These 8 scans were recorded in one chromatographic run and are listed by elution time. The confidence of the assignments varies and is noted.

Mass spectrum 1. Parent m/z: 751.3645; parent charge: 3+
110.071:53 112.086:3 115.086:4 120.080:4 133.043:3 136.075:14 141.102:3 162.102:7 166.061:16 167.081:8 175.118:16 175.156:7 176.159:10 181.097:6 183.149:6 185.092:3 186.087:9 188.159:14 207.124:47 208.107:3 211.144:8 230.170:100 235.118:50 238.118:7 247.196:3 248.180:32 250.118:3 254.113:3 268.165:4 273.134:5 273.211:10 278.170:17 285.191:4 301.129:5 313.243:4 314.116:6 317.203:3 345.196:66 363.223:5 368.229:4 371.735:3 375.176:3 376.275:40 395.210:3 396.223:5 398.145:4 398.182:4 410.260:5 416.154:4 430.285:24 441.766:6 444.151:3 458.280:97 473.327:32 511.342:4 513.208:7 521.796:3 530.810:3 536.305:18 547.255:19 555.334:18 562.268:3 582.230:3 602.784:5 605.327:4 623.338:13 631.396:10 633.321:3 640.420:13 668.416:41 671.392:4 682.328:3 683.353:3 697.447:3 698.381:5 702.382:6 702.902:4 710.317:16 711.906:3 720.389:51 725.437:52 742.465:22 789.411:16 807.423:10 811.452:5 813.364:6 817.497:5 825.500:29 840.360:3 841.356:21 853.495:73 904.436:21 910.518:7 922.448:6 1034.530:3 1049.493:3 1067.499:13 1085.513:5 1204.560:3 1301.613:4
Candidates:
1. (tmt)-DLPLGQPHYDS(ph)PSC(cam)K(tmt) (99%)
Error: -1.5 ppm
Bonds covered: 11 of 14
Taxon: Homo sapiens
Assigned peaks: 110.071 -> imm(H); 133.043 -> imm(C(cam)); 136.075 -> imm(Y); 167.081 -> internal PS-H2O; 183.149 -> internal LP-CO; 185.092 -> internal PS; 186.087 -> internal GQ; 207.124 -> internal PH-CO; 211.144 -> internal LP; 230.170 -> whole tag; 235.118 -> internal PH; 268.165 -> internal PLG; 273.134 -> internal HY-CO; 301.129 -> internal HY; 317.203 -> a(1); 345.196 -> b(1); 376.275 -> y(1); 395.210 -> y(5)-H3PO4 2+; 396.223 -> internal PLGQ; 398.182 -> internal PHY; 416.154 -> internal HYD; 430.285 -> a(2); 458.280 -> b(2); 513.208 -> internal PHYD; 536.305 -> y(2); 555.334 -> b(3); 602.784 -> y(8)-H3PO4 2+; 605.327 -> y(3)-H2O; 623.338 -> y(3); 640.420 -> a(4); 668.416 -> b(4); 683.353 -> b(10) 2+; 697.447 -> a(5); 702.382 -> y(4)-H2O; 720.389 -> y(4); 725.437 -> b(5); 789.411 -> y(5)-H3PO4; 825.500 -> a(6); 853.495 -> b(6); 904.436 -> y(6)-H3PO4; 1067.499 -> y(7)-H3PO4; 1204.560 -> y(8)-H3PO4; 1301.613 -> y(9)-H3PO4

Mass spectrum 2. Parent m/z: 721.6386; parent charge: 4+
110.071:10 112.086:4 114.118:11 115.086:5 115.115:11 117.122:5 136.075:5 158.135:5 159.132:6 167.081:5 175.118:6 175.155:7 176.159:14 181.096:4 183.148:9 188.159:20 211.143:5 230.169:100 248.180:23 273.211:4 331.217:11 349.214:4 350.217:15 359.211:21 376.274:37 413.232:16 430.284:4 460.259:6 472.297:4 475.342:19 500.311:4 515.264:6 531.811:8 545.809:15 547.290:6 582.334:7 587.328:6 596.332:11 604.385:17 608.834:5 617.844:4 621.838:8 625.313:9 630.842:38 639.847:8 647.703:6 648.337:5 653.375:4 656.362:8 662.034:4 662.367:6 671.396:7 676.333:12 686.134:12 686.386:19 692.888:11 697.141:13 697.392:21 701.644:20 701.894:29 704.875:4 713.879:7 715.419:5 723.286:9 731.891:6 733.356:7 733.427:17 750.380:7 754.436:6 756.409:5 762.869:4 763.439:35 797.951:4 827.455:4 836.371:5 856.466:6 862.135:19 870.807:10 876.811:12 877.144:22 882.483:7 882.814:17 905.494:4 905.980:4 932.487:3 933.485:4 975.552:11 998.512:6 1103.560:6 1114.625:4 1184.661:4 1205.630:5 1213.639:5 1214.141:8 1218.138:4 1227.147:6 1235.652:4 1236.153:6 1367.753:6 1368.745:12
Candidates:
1. (tmt)-ETSEGK(tmt)TS(ph)PSPIRIEEEVK(tmt) (85%)
2. (tmt)-ETSEGK(tmt)TSPS(ph)PIRIEEEVK(tmt) (15%)
These differ only in where the modification sits.
Error: +0.2 ppm
Bonds covered: 14 of 18
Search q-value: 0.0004
Taxon: Homo sapiens
Assigned peaks (first sequence): 112.086 -> imm(R-NH3); 230.169 -> whole tag; 331.217 -> a(1); 359.211 -> b(1); 376.274 -> y(1); 460.259 -> b(2); 475.342 -> y(2); 545.809 -> b(6) 2+; 547.290 -> b(3); 587.328 -> b(7)-H2O 2+; 596.332 -> b(7) 2+; 604.385 -> y(3); 630.842 -> b(8)-H3PO4 2+; 648.337 -> a(4); 671.396 -> y(9) 2+; 676.333 -> b(4); 697.141 -> prec-H3PO4 4+; 697.392 -> prec-H3PO4 4+ iso1; 715.419 -> y(4)-H2O; 733.356 -> b(5); 733.427 -> y(4); 754.436 -> y(11)-H2O 2+; 762.869 -> b(10)-H2O 2+; 763.439 -> y(11) 2+; 797.951 -> y(12)-H3PO4 2+; 975.552 -> y(6); 1114.625 -> y(7)-NH3

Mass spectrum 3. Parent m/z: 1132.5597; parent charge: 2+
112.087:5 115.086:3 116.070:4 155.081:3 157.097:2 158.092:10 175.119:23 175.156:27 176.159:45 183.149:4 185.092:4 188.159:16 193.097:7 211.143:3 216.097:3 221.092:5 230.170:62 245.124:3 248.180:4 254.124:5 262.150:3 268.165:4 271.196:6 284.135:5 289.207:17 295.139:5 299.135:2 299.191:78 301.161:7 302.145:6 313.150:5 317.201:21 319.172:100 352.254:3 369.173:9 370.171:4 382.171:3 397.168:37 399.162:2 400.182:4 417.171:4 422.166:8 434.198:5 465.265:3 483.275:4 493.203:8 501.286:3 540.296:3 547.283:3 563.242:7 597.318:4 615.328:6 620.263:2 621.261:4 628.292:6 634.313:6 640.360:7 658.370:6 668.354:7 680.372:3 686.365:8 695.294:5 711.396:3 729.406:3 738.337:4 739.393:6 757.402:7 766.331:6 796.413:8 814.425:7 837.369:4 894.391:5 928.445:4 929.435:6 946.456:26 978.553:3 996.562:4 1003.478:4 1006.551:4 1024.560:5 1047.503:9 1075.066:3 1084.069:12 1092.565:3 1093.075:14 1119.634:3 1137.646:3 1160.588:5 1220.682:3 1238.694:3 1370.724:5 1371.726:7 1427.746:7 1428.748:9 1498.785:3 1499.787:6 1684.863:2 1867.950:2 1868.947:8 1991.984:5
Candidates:
1. (tmt)-S(ph)PSGGAAGPLLTPSQSLDGSR (99%)
Error: +0.0 ppm
Bonds covered: 14 of 20
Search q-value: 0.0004
Taxon: Homo sapiens
Assigned peaks: 112.087 -> imm(R-NH3); 155.081 -> internal GP; 157.097 -> internal PS-CO; 158.092 -> y(1)-NH3; 175.119 -> y(1); 183.149 -> internal PL-CO; 185.092 -> internal PS; 211.143 -> internal PL; 216.097 -> internal SQ; 230.170 -> whole tag; 245.124 -> y(2)-NH3; 262.150 -> y(2); 268.165 -> internal GPL; 295.139 -> internal PSQ-H2O; 299.135 -> internal PSGG; 301.161 -> y(3)-H2O; 302.145 -> y(3)-NH3; 313.150 -> internal PSQ; 319.172 -> y(3); 369.173 -> a(1); 370.171 -> internal PSGGA; 397.168 -> b(1); 400.182 -> internal PSQS; 417.171 -> y(4)-NH3; 434.198 -> y(4); 483.275 -> b(3)-H3PO4; 540.296 -> b(4)-H3PO4; 547.283 -> y(5); 563.242 -> b(3)-H2O; 597.318 -> b(5)-H3PO4; 620.263 -> b(4)-H2O; 628.292 -> internal PSQSLD; 634.313 -> y(6); 668.354 -> b(6)-H3PO4; 695.294 -> b(5); 738.337 -> a(6); 739.393 -> b(7)-H3PO4; 766.331 -> b(6); 796.413 -> b(8)-H3PO4; 837.369 -> b(7); 894.391 -> b(8); 928.445 -> y(9)-H2O; 929.435 -> y(9)-NH3; 946.456 -> y(9); 1006.551 -> b(10)-H3PO4; 1047.503 -> y(10); 1119.634 -> b(11)-H3PO4; 1160.588 -> y(11); 1220.682 -> b(12)-H3PO4; 1370.724 -> y(13); 1371.726 -> y(13) iso1; 1427.746 -> y(14); 1428.748 -> y(14) iso1; 1498.785 -> y(15); 1499.787 -> y(15) iso1; 1867.950 -> y(20)

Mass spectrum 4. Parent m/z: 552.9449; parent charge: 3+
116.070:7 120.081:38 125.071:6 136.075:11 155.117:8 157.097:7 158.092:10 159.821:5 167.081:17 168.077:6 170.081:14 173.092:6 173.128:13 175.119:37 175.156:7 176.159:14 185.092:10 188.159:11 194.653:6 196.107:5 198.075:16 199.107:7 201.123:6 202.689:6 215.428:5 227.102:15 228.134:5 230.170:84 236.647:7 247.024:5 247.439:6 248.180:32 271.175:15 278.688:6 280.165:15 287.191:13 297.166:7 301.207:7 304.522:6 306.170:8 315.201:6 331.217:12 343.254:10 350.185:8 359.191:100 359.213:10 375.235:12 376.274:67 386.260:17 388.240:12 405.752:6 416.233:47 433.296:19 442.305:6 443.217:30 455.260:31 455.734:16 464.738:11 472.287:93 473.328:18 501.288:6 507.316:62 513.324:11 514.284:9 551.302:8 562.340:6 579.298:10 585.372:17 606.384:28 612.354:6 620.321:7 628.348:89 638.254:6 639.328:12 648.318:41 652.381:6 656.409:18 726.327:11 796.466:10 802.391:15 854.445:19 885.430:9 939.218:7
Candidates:
1. (tmt)-GEYS(ph)PGTALPSLR (98%)
Error: +0.3 ppm
Bonds covered: 8 of 12
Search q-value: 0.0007
Taxon: Homo sapiens
Assigned peaks: 136.075 -> imm(Y); 158.092 -> y(1)-NH3; 175.119 -> y(1); 228.134 -> y(4)-NH3 2+; 230.170 -> whole tag; 236.647 -> y(4) 2+; 271.175 -> y(2)-NH3; 287.191 -> b(1); 375.235 -> y(3); 388.240 -> a(2); 416.233 -> b(2); 455.260 -> y(4)-NH3; 472.287 -> y(4); 551.302 -> a(3); 579.298 -> b(3); 585.372 -> y(5); 648.318 -> b(4)-H3PO4; 656.409 -> y(6); 796.466 -> y(8)-H2O; 802.391 -> b(6)-H3PO4

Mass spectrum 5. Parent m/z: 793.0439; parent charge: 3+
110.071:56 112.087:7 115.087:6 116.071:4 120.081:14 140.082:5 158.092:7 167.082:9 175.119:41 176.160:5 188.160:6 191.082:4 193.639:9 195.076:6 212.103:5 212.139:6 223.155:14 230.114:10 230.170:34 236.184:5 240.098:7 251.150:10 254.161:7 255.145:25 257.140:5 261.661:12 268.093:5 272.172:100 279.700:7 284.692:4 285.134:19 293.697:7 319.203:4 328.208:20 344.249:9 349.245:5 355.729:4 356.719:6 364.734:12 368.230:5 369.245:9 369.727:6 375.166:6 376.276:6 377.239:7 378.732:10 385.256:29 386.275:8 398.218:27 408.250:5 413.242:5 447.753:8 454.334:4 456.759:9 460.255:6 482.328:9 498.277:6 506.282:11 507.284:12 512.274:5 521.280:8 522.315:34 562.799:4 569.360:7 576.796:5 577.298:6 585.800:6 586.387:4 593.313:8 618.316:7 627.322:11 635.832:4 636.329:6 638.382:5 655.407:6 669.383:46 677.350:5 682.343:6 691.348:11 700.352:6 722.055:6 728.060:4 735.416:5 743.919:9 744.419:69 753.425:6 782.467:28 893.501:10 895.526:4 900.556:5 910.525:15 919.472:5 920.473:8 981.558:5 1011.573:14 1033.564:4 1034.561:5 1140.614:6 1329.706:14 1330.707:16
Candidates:
1. (tmt)-RLSS(ph)TS(ph)SEETQLFHIPR (45%)
2. (tmt)-RLSS(ph)TSS(ph)EETQLFHIPR (45%)
These differ only in where the modification sits.
Taxon: Homo sapiens
Assigned peaks (first sequence): 110.071 -> imm(H); 112.087 -> imm(R-NH3); 120.081 -> imm(F); 158.092 -> y(1)-NH3; 175.119 -> y(1); 193.639 -> b(1) 2+; 212.103 -> internal TQ-H2O; 223.155 -> internal HI-CO; 230.114 -> internal TQ; 230.170 -> whole tag; 251.150 -> internal HI; 254.161 -> y(2)-H2O; 255.145 -> y(2)-NH3; 257.140 -> internal FH-CO; 261.661 -> y(4) 2+; 272.172 -> y(2); 284.692 -> b(3)-H2O 2+; 285.134 -> internal FH; 293.697 -> b(3) 2+; 328.208 -> b(4)-H3PO4 2+; 368.230 -> y(3)-NH3; 378.732 -> b(5)-H3PO4 2+; 385.256 -> y(3); 386.275 -> b(1); 398.218 -> internal LFH; 482.328 -> b(2)-NH3; 522.315 -> y(4); 569.360 -> b(3)-NH3; 586.387 -> b(3); 655.407 -> b(4)-H3PO4; 669.383 -> y(5); 782.467 -> y(6); 893.501 -> y(7)-NH3; 910.525 -> y(7); 1011.573 -> y(8); 1140.614 -> y(9)

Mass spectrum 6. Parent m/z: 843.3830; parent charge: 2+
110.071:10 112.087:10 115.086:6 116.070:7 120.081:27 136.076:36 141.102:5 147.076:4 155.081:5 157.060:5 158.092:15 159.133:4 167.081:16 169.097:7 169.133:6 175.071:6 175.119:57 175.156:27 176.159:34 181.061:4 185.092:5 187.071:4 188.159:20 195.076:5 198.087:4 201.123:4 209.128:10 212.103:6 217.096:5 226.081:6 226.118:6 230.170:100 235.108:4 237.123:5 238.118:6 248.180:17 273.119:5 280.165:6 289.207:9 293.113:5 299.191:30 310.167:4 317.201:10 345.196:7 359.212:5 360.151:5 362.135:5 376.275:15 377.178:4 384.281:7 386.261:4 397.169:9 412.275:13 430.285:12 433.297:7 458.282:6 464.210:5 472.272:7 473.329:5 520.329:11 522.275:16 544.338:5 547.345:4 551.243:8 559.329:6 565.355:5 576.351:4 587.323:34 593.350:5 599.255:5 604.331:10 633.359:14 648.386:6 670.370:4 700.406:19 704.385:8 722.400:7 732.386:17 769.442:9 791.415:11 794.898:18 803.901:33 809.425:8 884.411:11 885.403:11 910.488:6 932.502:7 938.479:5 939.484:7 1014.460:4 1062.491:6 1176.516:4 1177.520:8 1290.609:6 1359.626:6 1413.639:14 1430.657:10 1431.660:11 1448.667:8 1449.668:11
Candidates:
1. (tmt)-S(ph)LYESFVSSSDR (55%)
2. (tmt)-SLYES(ph)FVSSSDR (35%)
These differ only in where the modification sits.
Taxon: Homo sapiens
Assigned peaks (first sequence): 112.087 -> imm(R-NH3); 120.081 -> imm(F); 136.076 -> imm(Y); 158.092 -> y(1)-NH3; 175.119 -> y(1); 230.170 -> whole tag; 273.119 -> y(2)-NH3; 360.151 -> y(3)-NH3; 377.178 -> y(3); 397.169 -> b(1); 412.275 -> b(2)-H3PO4; 464.210 -> y(4); 551.243 -> y(5); 704.385 -> b(4)-H3PO4; 791.415 -> b(5)-H3PO4; 884.411 -> y(8); 938.479 -> b(6)-H3PO4; 1176.516 -> y(10)

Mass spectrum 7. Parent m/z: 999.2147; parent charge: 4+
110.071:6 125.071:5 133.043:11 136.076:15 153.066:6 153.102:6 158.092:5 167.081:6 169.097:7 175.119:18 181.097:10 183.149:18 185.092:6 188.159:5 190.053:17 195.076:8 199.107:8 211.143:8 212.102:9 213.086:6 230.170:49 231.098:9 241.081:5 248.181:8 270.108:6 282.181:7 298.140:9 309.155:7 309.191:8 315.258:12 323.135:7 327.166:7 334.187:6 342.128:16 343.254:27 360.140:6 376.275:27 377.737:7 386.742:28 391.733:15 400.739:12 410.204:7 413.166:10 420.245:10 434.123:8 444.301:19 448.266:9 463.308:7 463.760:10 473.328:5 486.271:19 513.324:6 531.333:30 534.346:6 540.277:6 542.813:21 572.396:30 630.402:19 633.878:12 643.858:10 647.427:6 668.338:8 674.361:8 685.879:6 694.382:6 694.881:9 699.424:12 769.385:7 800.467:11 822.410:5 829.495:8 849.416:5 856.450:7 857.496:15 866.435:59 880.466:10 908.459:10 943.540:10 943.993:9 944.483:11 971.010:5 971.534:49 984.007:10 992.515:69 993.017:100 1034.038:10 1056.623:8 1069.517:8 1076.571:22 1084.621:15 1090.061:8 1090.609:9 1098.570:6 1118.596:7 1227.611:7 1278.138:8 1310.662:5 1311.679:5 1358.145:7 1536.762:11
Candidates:
1. (tmt)-ITSVS(ph)TGNLC(cam)TEEQT(ph)PPPRPEAYPIPTQTYTR (65%)
2. (tmt)-ITSVST(ph)GNLC(cam)TEEQT(ph)PPPRPEAYPIPTQTYTR (30%)
These differ only in where the modification sits.
Taxon: Homo sapiens
Assigned peaks (first sequence): 133.043 -> imm(C(cam)); 136.076 -> imm(Y); 158.092 -> y(1)-NH3; 175.119 -> y(1); 230.170 -> whole tag; 298.140 -> internal PEA; 309.155 -> internal PTQ-H2O; 315.258 -> a(1); 327.166 -> internal PTQ; 342.128 -> internal TEE-H2O; 343.254 -> b(1); 360.140 -> internal TEE; 444.301 -> b(2); 448.266 -> internal PPPR; 513.324 -> b(3)-H2O; 531.333 -> b(3); 540.277 -> y(4); 630.402 -> b(4); 668.338 -> y(5); 674.361 -> internal PPPRPE; 699.424 -> b(5)-H3PO4; 769.385 -> y(6); 800.467 -> b(6)-H3PO4; 849.416 -> y(7)-NH3; 857.496 -> b(7)-H3PO4; 866.435 -> y(7); 943.993 -> y(16) 2+; 971.534 -> b(8)-H3PO4; 984.007 -> y(17)-NH3 2+; 992.515 -> y(17) 2+; 993.017 -> y(17) 2+ iso1; 1034.038 -> y(18)-H3PO4 2+; 1069.517 -> b(8); 1076.571 -> y(9); 1084.621 -> b(9)-H3PO4; 1310.662 -> y(11); 1536.762 -> y(13)

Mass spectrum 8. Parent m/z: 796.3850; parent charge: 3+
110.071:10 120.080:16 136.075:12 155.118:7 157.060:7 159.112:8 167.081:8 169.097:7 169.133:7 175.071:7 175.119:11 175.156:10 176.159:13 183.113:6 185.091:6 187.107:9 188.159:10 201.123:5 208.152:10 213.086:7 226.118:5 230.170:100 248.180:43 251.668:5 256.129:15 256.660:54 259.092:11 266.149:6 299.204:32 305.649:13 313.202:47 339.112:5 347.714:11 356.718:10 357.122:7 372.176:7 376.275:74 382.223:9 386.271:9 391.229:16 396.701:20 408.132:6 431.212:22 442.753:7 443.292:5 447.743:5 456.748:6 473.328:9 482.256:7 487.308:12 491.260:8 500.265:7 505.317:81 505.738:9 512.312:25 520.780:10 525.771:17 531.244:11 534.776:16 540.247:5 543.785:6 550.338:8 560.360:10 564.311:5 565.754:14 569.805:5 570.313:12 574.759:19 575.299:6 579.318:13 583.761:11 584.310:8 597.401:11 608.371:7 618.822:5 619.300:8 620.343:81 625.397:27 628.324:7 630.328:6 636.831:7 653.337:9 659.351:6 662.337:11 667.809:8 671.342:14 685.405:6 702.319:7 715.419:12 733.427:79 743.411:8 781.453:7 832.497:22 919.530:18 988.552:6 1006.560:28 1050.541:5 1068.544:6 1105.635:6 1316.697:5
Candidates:
1. (tmt)-RGS(ph)IS(ph)SMSSVSSVLDEK(tmt) (65%)
2. (tmt)-RGS(ph)ISS(ph)MSSVSSVLDEK(tmt) (30%)
These differ only in where the modification sits.
Taxon: Homo sapiens
Assigned peaks (first sequence): 157.060 -> internal SS-H2O; 159.112 -> internal SV-CO; 169.097 -> internal SV-H2O; 175.071 -> internal SS; 187.107 -> internal SV; 230.170 -> whole tag; 256.660 -> b(3)-H3PO4 2+; 305.649 -> b(3) 2+; 313.202 -> b(4)-H3PO4 2+; 376.275 -> y(1); 386.271 -> b(1); 396.701 -> b(5)-H3PO4 2+; 443.292 -> b(2); 487.308 -> y(2)-H2O; 505.317 -> y(2); 505.738 -> b(7)-H3PO4 2+; 512.312 -> b(3)-H3PO4; 620.343 -> y(3); 625.397 -> b(4)-H3PO4; 715.419 -> y(4)-H2O; 733.427 -> y(4); 832.497 -> y(5); 919.530 -> y(6); 988.552 -> y(7)-H2O; 1006.560 -> y(7); 1105.635 -> y(8)

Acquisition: Organism of origin: Homo sapiens. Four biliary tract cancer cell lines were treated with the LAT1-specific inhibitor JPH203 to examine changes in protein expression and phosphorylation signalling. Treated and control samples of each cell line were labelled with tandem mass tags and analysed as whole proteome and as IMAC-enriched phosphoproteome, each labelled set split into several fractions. Recorded for this sample: strain: KKU-213; material: biliary tract cancer cells; extract: IMAC phosphopeptide enrichment. Digest: trypsin. Tandem mass spectra were obtained on Q Exactive.